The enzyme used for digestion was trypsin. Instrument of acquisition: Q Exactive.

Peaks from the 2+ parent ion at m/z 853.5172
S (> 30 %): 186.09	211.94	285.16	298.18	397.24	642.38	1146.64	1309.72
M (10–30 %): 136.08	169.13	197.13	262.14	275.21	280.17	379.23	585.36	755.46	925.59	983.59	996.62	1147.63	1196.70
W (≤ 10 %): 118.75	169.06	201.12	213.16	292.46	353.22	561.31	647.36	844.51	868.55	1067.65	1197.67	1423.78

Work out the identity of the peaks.
275.21 -> y2, 925.59 -> y8, 996.62 -> y9, 1067.65 -> y10, 1196.70 -> y11, 755.46 -> y14^2+, 197.13 -> b2, 298.18 -> b3, 397.24 -> b4, 280.17 -> b3-H2O, 379.23 -> b4-H2O, 169.13 -> a2, 844.51 -> precursor-H2O^2+

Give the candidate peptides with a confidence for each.
PVTVIEAAPNVVLQKK
Match confidence: 0.99

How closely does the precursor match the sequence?
Error in ppm: +3.5 (calculated m/z 853.5142).